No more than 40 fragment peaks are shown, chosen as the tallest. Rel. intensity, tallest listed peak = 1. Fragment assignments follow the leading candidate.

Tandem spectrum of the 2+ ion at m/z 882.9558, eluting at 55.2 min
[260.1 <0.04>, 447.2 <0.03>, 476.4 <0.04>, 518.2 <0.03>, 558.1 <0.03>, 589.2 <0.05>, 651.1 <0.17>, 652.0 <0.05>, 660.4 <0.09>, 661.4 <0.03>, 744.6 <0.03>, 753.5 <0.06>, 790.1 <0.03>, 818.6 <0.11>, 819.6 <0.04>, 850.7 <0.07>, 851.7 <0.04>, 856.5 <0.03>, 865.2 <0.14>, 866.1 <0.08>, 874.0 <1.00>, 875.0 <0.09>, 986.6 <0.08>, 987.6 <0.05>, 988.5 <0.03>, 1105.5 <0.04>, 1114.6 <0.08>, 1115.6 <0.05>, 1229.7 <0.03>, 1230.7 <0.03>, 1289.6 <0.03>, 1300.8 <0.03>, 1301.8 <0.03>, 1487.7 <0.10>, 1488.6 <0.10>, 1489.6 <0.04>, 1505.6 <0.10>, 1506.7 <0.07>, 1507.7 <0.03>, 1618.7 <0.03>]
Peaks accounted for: 260.1 -> y2, 476.4 -> y4, 589.2 -> y5, 660.4 -> y6, 986.6 -> y9, 1114.6 -> y10, 1229.7 -> y11, 1300.8 -> y12, 790.1 -> y14^2, 818.6 -> y15^2, 651.1 -> b6, 1105.5 -> b10, 1289.6 -> b12, 1505.6 -> b14, 753.5 -> b14^2, 1618.7 -> b15, 856.5 -> y8-17, 447.2 -> b4-18, 518.2 -> b5-18, 1487.7 -> b14-18, 874.0 -> precursor-18^2, 652.0 -> b6 M+1, 661.4 -> y6 M+1, 987.6 -> y9 M+1, 1115.6 -> y10 M+1, 1230.7 -> y11 M+1, 1301.8 -> y12 M+1, 1506.7 -> b14 M+1
Best match: EGYDADKLNVALTDIK
Chance of being right: 99%
Modified residues: none
Molecular formula: C77H125N19O28
Explained intensity: 77%
Backbone bonds with an ion: 11 of 15
Residues the ladder does not order: Y3-D4, L8-V10, T13-D14

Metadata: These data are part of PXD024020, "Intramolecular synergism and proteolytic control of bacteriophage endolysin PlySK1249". The study's record names Streptococcus agalactiae FSL S3-026 and Streptococcus dysgalactiae subsp. equisimilis SK1249. Protease used: trypsin. Low-resolution MS/MS; allow 0.5 m/z on fragment masses.